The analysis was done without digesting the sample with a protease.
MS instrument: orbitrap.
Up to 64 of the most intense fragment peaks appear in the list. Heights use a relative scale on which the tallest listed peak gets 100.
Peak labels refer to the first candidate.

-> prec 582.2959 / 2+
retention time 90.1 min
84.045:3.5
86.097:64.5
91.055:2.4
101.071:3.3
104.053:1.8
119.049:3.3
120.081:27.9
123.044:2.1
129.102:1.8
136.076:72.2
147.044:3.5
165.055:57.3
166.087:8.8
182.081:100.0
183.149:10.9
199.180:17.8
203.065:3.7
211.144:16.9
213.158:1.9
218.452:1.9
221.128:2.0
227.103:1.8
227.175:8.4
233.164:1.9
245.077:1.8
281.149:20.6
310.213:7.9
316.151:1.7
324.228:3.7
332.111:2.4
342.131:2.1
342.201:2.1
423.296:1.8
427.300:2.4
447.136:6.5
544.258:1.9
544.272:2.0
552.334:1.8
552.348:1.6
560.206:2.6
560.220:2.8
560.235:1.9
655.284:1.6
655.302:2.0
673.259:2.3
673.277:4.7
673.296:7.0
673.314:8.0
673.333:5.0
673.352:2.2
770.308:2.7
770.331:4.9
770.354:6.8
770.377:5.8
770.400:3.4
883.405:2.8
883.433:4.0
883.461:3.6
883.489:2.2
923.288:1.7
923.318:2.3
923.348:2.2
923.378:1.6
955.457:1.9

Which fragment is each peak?
y1 at 182.081, y2 at 281.149, b2 at 227.175, b3 at 342.201, b5 at 544.258, b6 at 673.296, b7 at 770.354, b8 at 883.433, b6-H2O at 655.302, a2 at 199.180, PL-CO internal at 183.149, DS internal at 203.065, PL internal at 211.144, LV internal at 213.158, EP internal at 227.103, DE internal at 245.077, PLV internal at 310.213, LDS internal at 316.151, SDE internal at 332.111, DEP internal at 342.131, DSDE internal at 447.136, Imm-E-H2O at 84.045, Imm-L/I at 86.097, Imm-Y at 136.076

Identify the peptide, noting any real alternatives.
LLDSDEPLVY
Probability: 99%
Other possibilities: none

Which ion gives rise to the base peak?
What appears at m/z 182.081 is y1, namely the last residue (Y), charge 1+.